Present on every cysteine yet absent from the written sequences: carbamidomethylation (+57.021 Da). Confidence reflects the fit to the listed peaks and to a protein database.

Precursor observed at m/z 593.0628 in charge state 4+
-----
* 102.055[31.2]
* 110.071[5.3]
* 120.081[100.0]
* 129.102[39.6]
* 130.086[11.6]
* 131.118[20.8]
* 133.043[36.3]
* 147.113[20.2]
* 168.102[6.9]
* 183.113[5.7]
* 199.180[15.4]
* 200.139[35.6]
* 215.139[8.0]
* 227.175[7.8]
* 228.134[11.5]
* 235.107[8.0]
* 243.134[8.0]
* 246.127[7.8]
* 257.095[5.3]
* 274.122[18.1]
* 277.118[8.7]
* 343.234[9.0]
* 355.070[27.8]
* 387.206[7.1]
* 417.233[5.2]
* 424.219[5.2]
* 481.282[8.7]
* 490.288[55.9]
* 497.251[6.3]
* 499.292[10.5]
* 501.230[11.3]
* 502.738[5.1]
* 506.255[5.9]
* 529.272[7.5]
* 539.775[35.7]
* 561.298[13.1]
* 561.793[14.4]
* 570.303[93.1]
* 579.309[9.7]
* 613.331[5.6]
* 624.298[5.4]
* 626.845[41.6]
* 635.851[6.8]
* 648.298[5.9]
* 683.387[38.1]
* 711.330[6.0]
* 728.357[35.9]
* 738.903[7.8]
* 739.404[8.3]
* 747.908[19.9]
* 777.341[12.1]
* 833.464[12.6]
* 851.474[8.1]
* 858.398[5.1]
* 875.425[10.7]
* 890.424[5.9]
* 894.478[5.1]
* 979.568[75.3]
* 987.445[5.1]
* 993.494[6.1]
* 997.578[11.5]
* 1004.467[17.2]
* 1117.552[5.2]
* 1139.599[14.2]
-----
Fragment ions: -
Top hit: unassigned

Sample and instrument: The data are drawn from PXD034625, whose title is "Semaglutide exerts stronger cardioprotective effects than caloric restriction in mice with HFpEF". Species of origin: Mus musculus. Sample details: material: blood plasma. The protease used was trypsin. Fragmentation was done with HCD.